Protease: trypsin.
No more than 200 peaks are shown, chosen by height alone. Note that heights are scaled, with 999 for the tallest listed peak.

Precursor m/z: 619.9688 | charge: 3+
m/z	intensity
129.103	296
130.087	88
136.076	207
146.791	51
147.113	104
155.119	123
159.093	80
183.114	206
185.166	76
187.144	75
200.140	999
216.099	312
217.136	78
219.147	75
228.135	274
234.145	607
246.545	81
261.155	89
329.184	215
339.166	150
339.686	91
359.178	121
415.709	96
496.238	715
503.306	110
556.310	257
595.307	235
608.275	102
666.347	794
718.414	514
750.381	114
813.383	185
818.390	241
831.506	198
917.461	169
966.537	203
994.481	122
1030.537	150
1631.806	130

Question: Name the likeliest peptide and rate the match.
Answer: NLTNLMLNMM[Oxidation]AVFDSK, probable, 95%

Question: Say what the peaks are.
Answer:
y1 147.113
y2 234.145
y4 496.238
y5 595.307
y6 666.347
y7 813.383
b2 228.135
b3 329.184
b5 556.310
y1-H2O 129.103
y1-NH3 130.087
a2 200.140
int(TN) 216.099
int(NLM) 359.178

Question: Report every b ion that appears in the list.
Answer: b2, b3 and b5.

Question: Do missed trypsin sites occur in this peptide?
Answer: Zero.

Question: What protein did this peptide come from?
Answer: Outer membrane beta-barrel protein (RGC53_07320, A0AAW8XEP3, Helicobacter pylori), residues 263 to 278; it is shared, with other genes numbering 36.

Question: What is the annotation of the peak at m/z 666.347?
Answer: Identity of m/z 666.347: y6 - the last 6 residues (AVFDSK), charge 1+.